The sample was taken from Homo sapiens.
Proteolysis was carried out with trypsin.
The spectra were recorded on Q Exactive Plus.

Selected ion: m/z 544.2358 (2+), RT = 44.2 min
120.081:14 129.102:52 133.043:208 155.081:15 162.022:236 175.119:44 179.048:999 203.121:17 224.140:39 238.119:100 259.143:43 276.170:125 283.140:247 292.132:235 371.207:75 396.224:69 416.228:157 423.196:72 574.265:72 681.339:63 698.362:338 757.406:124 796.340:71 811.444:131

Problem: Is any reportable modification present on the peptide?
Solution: Yes, it has phosphorylation on S3 and carbamidomethylation on C9.

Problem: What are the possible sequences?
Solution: KFS(+79.97)APGQLC(+57.02)
ID confidence: near certain, 99%
Other possibilities: -

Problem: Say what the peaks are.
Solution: 120.081 is F immonium, 133.043 is C(cam) immonium, 155.081 is int(PG), 179.048 is y_1, 259.143 is b_2-NH3, 276.170 is b_2, 283.140 is int(PGQ), 292.132 is y_2, 396.224 is int(PGQL), 416.228 is b_4-H3PO4, 574.265 is y_5, 698.362 is b_7-H3PO4, 796.340 is b_7, 811.444 is b_8-H3PO4

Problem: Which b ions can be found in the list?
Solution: b2 and b7.

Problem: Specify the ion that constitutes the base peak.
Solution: Peak m/z 179.048 -> y_1: the last residue (C), charge 1+.

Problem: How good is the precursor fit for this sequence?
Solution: m/z calculated: 544.2357. Resulting error: +0.1 ppm.

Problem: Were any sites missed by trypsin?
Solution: The count is 1, after K1.